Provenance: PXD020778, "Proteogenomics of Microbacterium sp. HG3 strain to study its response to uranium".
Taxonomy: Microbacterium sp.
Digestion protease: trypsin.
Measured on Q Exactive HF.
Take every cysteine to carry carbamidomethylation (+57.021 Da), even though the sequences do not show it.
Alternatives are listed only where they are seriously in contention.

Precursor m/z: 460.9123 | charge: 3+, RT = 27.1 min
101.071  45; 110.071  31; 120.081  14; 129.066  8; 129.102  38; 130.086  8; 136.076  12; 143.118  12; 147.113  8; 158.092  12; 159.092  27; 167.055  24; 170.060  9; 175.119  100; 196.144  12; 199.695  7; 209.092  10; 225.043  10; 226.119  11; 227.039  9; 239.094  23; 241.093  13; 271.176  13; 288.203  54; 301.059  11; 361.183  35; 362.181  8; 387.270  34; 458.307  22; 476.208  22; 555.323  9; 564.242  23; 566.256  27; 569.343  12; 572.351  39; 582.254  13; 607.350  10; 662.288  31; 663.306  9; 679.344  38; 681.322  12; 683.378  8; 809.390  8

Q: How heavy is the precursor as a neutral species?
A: 1379.715 Da, obtained as 3 × (m/z − 1.00728).

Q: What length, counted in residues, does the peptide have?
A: A total of 12 residues.

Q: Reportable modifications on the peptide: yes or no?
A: No, none to report.

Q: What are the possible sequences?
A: ELHSDVQNAVLR (0.99)

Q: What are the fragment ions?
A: y1 = 175.12, y2 = 288.20, y3 = 387.27, y4 = 458.31, y5 = 572.35, b5 = 582.25, b6 = 681.32, b7 = 809.39, y1-NH3 = 158.09, y2-NH3 = 271.18, y5-NH3 = 555.32, y6-NH3 = 683.38, b3-H2O = 362.18, b5-H2O = 564.24, b6-H2O = 663.31, immonium Q = 101.07, immonium H = 110.07

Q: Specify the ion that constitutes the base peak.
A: m/z 175.119 represents y1, namely the last residue (R), charge 1+.

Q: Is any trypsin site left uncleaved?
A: None were missed.